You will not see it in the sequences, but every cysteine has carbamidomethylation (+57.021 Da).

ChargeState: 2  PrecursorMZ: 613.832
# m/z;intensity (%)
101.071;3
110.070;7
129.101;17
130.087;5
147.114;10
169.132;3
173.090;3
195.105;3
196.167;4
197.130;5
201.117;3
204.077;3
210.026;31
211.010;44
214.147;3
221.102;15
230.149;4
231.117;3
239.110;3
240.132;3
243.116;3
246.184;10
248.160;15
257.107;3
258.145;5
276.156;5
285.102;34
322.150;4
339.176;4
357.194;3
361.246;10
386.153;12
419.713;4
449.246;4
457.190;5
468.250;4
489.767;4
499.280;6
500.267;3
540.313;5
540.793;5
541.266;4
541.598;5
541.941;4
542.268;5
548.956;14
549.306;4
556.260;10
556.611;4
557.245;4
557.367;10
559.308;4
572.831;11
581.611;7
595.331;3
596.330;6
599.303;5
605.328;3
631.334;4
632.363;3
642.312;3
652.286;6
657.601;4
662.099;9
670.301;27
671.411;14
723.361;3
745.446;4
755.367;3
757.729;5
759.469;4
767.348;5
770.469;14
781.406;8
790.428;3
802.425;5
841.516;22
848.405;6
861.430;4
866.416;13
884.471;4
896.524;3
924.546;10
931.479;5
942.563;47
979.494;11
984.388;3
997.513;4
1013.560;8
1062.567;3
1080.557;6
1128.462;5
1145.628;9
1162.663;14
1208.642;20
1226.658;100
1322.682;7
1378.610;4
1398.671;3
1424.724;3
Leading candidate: M(+15.99)HTAVNPVLTK [99%]
Elemental formula: C53H91N15O16S
Calculated mass: 1225.6489 Da
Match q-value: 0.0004
Ions assigned:
ion	m/z
y1	147.114
y2	248.160
y3	361.246
y5	557.367
y6	671.411
y7	770.469
y8	841.516
y9	942.563
y10++	540.313
b2	285.102
b3	386.153
b4	457.190
b5	556.260
b6	670.301
b7	767.348
b8	866.416
b9	979.494
b10	1080.557
y1-H2O	129.101
y1-NH3	130.087
y2-H2O	230.149
y9-H2O	924.546
b2-CH4SO	221.102
b3-CH4SO	322.150
b6-H2O	652.286
b8-CH4SO	802.425
b8-H2O	848.405
a2	257.107
precursor-NH3++	605.328
precursor	1226.658
imm H	110.070

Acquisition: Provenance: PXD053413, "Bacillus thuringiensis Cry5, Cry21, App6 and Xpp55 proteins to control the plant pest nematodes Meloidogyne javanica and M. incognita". The sample comes from Bacillus thuringiensis. Protease for the digest: trypsin. The data come from TripleTOF 6600.